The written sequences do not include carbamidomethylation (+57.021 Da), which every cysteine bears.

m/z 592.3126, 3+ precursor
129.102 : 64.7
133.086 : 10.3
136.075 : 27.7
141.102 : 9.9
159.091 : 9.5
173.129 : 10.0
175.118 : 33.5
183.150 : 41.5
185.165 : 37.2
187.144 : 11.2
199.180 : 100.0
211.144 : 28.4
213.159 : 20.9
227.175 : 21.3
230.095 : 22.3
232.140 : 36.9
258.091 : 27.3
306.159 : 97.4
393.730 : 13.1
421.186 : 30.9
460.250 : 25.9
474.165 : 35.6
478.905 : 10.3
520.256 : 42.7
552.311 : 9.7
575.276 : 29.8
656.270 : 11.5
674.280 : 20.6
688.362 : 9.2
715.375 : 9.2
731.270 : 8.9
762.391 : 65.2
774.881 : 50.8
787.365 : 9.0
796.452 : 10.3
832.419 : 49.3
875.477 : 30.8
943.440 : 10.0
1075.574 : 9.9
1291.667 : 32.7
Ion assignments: {"175.118": "y1", "183.150": "int. LP-28", "199.180": "a2", "211.144": "int. LP", "227.175": "b2", "230.095": "int. PC-28", "258.091": "int. PC", "306.159": "y2", "421.186": "y3", "474.165": "int. PCTD", "520.256": "y4", "674.280": "int. PCTDSL", "762.391": "y5", "774.881": "y12^2", "787.365": "b7", "875.477": "y6", "1291.667": "y10"}
Peptide call: ILPCTDSLIK(gg)VDMR (99%)
Modifications: a diglycine remnant of ubiquitin on K10; Formula: C75H131N21O24S2; Precursor mass error: +2.4 ppm; Matched intensity: 61%; Cleavages seen: 9 of 13; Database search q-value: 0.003; Source protein: Stomatin (Stom, P54116); Residues: 84-97; Observed mass: 1773.916 Da

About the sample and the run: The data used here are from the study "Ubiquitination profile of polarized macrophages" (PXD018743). The sample is from Mus musculus. The study profiles protein ubiquitination in mouse macrophages polarized by different stimuli. Macrophages treated with PBS (control), LPS (pro-inflammatory) or IL-4 (alternative stimulation) were subjected to ubiquitin-remnant (K-ε-GG) peptide enrichment and label-free LC-MS/MS, one run per condition. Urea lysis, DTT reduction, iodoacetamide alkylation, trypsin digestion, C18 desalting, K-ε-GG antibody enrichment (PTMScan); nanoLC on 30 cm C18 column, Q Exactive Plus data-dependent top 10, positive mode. Experimental condition: material: macrophages; treatment: lipopolysaccharide; extract: K-ε-GG ubiquitin remnant peptide enrichment. Peptides were generated by digestion with trypsin. Note that fragmentation was by HCD.